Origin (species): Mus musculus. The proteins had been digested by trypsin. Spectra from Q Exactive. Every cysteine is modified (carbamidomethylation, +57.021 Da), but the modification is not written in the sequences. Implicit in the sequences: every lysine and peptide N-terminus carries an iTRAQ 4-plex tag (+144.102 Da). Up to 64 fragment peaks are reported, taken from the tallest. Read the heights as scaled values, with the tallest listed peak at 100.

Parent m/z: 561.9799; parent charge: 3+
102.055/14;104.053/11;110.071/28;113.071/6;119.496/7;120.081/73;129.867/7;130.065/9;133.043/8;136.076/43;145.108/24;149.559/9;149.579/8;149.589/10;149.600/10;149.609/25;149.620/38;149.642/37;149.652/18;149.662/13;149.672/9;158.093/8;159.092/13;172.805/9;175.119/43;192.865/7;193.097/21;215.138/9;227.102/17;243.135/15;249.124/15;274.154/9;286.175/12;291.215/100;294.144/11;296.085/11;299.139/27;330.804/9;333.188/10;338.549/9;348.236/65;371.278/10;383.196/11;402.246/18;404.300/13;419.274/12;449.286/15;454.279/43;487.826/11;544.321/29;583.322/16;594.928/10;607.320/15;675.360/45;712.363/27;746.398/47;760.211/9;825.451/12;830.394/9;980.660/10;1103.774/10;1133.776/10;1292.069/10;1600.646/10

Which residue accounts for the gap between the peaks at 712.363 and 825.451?
Measured gap 113.088 versus residue mass 113.084: a match to leucine or isoleucine (L/I).

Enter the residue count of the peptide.
The peptide has 12 residues.

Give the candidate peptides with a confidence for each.
1) AQTVMALLEEYK | confident

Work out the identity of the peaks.
102.055 = immonium E; 104.053 = immonium M; 136.076 = immonium Y; 145.108 = tag ion; 291.215 = y1+; 454.279 = y2+; 544.321 = b4+; 583.322 = y3+; 675.360 = b5+; 712.363 = y4+; 746.398 = b6+; 825.451 = y5+

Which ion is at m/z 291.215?
It is y1+ at m/z 291.215: the last residue (K), charge 1+.

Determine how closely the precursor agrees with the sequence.
We calculate m/z 561.9792, so the error is +1.3 ppm.

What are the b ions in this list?
b4, b5 and b6.

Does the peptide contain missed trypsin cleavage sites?
No.